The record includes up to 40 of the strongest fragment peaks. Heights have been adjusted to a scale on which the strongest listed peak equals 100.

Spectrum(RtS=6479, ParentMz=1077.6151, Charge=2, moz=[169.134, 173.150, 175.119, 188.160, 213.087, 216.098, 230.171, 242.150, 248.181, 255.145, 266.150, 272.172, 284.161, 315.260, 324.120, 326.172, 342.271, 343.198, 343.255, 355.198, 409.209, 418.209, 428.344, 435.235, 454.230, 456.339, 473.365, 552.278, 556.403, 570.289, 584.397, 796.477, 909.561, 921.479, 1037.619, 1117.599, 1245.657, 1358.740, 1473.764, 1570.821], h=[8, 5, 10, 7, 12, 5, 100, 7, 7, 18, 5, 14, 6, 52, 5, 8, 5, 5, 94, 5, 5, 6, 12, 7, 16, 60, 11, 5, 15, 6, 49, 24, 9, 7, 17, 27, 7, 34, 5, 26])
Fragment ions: y1 = 175.119; y2 = 272.172; y3 = 435.235; y8 = 921.479; y10 = 1117.599; y11 = 1245.657; y12 = 1358.740; y13 = 1473.764; y14 = 1570.821; b1 = 343.255; b2 = 456.339; b3 = 584.397; b5 = 796.477; b6 = 909.561; b7 = 1037.619; y2-17 = 255.145; y3-17 = 418.209; a1 = 315.260; a2 = 428.344; a3 = 556.403; internal PD = 213.087; internal SQ = 216.098; internal LQ = 242.150; internal PVS-18 = 266.150; internal PVS = 284.161; internal PDL = 326.172; internal PVSA = 355.198; internal LQPD = 454.230; internal PVSASQ = 570.289; intact tag = 230.171
ID: [+229.1629]-LLQPDLQPVSASQLYPR
Chance of being right: 99%
Mods: a TMT 6/10/11-plex tag on the N-terminus; Molecular formula: C95[13C]4H161N24[15N]O28; Calculated monoisotopic mass: 2153.2047 Da; Error: +5.1 ppm; Matched intensity: 91%; Bonds covered: 11 of 16; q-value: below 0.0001; Protein match: Dynactin subunit 4 (Dctn4, Q8CBY8); Species: Mus musculus; Observed mass: 2153.216 Da

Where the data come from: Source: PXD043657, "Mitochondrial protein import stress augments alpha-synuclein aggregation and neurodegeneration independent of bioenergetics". Source organism: Mus musculus. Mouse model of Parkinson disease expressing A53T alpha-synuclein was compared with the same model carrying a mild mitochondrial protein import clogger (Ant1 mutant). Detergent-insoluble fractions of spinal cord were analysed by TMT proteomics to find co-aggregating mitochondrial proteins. Protease for the digest: trypsin. Mass spectrometer used: Orbitrap Fusion Lumos.